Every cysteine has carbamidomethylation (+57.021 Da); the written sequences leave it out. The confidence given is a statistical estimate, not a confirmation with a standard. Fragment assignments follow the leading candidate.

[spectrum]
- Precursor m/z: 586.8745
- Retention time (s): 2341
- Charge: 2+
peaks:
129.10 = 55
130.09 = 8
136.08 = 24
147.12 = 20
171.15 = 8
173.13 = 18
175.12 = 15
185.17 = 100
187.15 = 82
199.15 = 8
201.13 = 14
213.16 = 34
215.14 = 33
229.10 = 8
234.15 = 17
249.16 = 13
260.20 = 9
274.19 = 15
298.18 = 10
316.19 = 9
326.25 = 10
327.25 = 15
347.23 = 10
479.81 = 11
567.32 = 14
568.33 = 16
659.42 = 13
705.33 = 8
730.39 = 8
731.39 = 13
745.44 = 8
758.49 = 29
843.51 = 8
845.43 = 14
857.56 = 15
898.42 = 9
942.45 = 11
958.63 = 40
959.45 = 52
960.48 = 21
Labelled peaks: 147.12: y1, 659.42: y6, 758.49: y7, 857.56: y8, 479.81: y9++, 215.14: b2, 316.19: b3, 129.10: y1-H2O, 130.09: y1-NH3, 298.18: b3-H2O, 187.15: a2
Peptide call: TITVVVEGVKK [very high]
Modifications: none; Formula: C53H97N13O16; Monoisotopic mass: 1171.7176 Da; Mass error: +14.3 ppm; Protein match: Small ribosomal subunit protein uS17 (rpsQ, A0A1D2KD04); Position in protein: 22-32; Species: Brochothrix thermosphacta; Precursor neutral mass: 1171.734 Da; Residues the ladder does not order: T1-I2, V6-K10

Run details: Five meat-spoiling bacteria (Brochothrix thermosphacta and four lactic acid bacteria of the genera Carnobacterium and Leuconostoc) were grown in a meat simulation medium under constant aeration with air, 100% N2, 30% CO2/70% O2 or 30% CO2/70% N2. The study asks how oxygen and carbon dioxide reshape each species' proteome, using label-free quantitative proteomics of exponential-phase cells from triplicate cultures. Sample conditions: material: bacterial cells; medium: meat simulation medium; time: exponential growth phase. The protease here was trypsin. Spectra were recorded on Q Exactive HF-X using HCD fragmentation.